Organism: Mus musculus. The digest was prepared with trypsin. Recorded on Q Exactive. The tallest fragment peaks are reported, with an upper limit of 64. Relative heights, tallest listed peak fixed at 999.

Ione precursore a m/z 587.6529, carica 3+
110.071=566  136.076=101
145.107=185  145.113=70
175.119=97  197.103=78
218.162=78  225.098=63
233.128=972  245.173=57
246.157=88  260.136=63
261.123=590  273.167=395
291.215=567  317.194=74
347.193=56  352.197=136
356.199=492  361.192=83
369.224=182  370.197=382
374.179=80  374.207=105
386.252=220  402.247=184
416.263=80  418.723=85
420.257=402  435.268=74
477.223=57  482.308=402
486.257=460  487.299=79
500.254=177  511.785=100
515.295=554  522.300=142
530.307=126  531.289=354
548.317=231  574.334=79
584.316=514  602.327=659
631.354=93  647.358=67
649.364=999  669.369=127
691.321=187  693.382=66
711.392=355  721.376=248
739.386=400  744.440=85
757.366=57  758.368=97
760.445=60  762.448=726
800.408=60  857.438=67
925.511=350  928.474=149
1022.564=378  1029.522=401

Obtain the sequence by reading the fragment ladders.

Precursor record: m/z 587.6529 | charge 3+ | neutral mass 1759.937 Da.

The y ladder begins at 19.018 (water plus a proton) and is read from the C-terminus:
y1 291.215: +272.197 = K(+144.10)
y2 420.257: +129.042 = E
y3 548.317: +128.060 = Q
y4 649.364: +101.047 = T
y5 762.448: +113.084 = L/I
y6 925.511: +163.063 = Y
y7 1022.564: +97.053 = P
MH+ - last y ion: 738.38 = a gap (residues unknown)

b ladder, starting at 1.007 for a proton, read from the N-terminus:
b1 273.167: +272.160 = Q with the terminal +144.10
b2 386.252: +113.085 = L/I
b3 515.295: +129.043 = E
b4 602.327: +87.032 = S
b5 739.386: +137.059 = H

(itraq4)-QIESHPYLTQEK(itraq4) matches; calculated mass 1759.935 Da. Telling L from I takes more than these masses.

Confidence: near certain
Marked peaks: 110.071 immonium H, 136.076 immonium Y, 197.103 int. SH-CO, 225.098 int. SH, 233.128 int. PY-CO, 245.173 a1, 261.123 int. PY, 273.167 b1, 291.215 y1, 361.192 b5-H2O++, 369.224 b2-NH3, 370.197 b5++, 374.207 int. PYL, 386.252 b2, 402.247 y2-H2O, 418.723 b6++, 420.257 y2, 487.299 a3, 500.254 b7++, 511.785 y7++, 515.295 b3, 530.307 y3-H2O, 531.289 y3-NH3, 548.317 y3, 574.334 a4, 584.316 b4-H2O, 602.327 b4, 631.354 y4-H2O, 649.364 y4, 711.392 a5, 721.376 b5-H2O, 739.386 b5, 744.440 y5-H2O, 762.448 y5, 925.511 y6, 1022.564 y7